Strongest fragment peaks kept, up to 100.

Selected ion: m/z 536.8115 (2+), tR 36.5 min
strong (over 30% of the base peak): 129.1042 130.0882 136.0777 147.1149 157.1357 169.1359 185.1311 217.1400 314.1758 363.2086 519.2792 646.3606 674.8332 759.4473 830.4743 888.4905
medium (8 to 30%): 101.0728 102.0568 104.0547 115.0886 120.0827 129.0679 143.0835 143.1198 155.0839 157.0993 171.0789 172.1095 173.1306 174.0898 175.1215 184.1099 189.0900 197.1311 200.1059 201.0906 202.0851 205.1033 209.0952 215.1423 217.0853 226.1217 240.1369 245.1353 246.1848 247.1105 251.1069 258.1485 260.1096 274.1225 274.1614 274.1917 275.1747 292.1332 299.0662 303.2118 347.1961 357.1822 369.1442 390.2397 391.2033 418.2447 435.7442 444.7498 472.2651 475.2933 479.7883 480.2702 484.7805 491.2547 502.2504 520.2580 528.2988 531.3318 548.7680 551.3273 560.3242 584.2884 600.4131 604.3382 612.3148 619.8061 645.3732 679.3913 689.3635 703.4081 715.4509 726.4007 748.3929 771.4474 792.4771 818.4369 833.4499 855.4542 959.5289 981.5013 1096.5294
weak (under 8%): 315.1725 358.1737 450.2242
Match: LAEIDIN[Deamidated]RK
Probability correct: 0.99
PTMs: deamidation on N7 | Chemical formula: C46H81N13O16 | Theoretical neutral mass: 1071.5924 Da | Precursor mass error: +14.9 ppm | From protein: Large ribosomal subunit protein bL20 (rplT, A0AAW9K674) | Taxon: Carnobacterium maltaromaticum | Order not fixed by the main ion series: N7-R8
Peak assignments:
- immonium E, 102.0568
- y1-H2O+, 129.1042
- y1-NH3+, 130.0882
- y1+, 147.1149
- a2+, 157.1357
- b2+, 185.1311
- b3+, 314.1758
- y5-NH3++, 315.1725
- y3+, 418.2447
- y7-H2O++, 435.7442
- y7++, 444.7498
- y8++, 480.2702
- precursor-NH3++, 528.2988
- y4+, 531.3318
- y5+, 646.3606
- y6+, 759.4473
- y7+, 888.4905
- y8+, 959.5289

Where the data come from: Recorded for this sample: material: bacterial cells; medium: meat simulation medium; time: exponential growth phase. Digested with trypsin. Setup: Q Exactive HF-X, HCD.